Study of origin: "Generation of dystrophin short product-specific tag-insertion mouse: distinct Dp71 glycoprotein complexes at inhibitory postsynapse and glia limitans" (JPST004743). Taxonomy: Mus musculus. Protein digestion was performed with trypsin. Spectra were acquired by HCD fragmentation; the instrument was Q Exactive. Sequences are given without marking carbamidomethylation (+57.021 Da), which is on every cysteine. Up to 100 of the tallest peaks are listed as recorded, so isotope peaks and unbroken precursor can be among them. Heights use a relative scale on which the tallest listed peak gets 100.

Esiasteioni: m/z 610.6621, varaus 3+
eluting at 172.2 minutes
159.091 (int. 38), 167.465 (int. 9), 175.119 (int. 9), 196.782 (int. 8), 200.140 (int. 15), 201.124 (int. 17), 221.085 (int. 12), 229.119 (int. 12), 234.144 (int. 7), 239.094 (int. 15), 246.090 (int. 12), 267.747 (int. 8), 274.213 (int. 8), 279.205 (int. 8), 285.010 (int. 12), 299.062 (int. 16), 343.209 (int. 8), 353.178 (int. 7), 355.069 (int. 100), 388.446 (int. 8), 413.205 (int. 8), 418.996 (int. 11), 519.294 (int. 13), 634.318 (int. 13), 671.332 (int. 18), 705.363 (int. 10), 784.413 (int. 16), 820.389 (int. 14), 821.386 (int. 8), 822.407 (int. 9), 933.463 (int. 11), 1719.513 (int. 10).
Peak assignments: nothing assigned
Match: not identified
Measured neutral mass: 1828.964 Da